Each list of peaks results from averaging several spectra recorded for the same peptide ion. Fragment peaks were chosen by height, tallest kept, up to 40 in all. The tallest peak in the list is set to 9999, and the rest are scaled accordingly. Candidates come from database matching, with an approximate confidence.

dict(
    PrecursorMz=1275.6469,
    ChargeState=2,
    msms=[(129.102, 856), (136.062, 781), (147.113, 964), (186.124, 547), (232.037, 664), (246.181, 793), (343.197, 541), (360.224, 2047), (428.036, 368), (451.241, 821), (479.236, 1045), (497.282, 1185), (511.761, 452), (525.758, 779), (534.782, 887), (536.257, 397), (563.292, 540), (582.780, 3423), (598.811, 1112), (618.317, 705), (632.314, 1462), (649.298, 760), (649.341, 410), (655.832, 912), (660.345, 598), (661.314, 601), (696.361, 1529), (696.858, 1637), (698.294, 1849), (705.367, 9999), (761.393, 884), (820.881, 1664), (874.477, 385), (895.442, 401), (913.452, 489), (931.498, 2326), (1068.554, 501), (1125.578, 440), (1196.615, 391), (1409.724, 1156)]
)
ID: AATFATS[+79.9663]LGLKVNAGHGLTYHNVK, 0.65; or AAT[+79.9663]FATSLGLKVNAGHGLTYHNVK, 0.20; or AATFAT[+79.9663]SLGLKVNAGHGLTYHNVK, 0.10
Assigned peaks, assuming the first: [(129.102, "y1-H2O"), (147.113, "y1"), (246.181, "y2"), (343.197, "y3-NH3"), (360.224, "y3"), (497.282, "y4"), (655.832, "y12++"), (660.345, "y5"), (696.361, "y13-H2O++"), (696.858, "y13-NH3++"), (705.367, "y13++"), (761.393, "y6"), (874.477, "y7"), (931.498, "y8"), (1068.554, "y9"), (1125.578, "y10"), (1196.615, "y11"), (1409.724, "y13")]

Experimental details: Sample: Escherichia coli. Frag. method: HCD.